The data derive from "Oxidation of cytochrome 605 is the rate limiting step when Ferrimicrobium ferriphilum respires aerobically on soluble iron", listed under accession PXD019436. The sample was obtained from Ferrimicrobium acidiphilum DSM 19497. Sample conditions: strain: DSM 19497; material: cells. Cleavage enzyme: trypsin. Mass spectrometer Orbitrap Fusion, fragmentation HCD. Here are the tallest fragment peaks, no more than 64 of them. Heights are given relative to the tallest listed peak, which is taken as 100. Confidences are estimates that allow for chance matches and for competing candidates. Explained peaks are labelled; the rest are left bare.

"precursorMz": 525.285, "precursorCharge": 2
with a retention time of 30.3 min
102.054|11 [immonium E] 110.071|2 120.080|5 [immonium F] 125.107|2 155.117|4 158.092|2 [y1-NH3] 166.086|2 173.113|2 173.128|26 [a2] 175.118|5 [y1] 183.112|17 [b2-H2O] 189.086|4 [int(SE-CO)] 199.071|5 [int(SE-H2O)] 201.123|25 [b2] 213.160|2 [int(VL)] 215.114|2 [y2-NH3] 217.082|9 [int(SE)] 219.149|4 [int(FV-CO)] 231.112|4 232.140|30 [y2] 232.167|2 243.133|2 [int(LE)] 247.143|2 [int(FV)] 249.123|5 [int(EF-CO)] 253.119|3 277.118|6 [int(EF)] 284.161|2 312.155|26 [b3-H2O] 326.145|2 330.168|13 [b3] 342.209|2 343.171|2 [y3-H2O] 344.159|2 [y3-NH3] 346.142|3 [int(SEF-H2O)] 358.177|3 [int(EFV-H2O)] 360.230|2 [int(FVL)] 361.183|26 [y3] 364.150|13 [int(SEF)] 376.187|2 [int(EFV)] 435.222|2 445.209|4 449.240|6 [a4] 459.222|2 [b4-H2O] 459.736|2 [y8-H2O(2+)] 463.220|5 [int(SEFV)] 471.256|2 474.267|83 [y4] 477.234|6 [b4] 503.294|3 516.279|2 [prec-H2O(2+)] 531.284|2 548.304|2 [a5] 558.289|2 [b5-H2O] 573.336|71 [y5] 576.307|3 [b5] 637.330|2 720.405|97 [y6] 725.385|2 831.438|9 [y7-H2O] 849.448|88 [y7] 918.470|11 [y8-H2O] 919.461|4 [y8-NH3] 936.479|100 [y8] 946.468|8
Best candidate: LSEFVLEGR [99%]
Mods: none; Calculated mass: 1048.5553 Da; Intensity explained: 94%; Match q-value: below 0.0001; Protein match: ACR (FEAC_08000, A0A0D8FW91); Taxon: Ferrimicrobium acidiphilum; Observed mass: 1048.555 Da; Residues the ladder does not order: none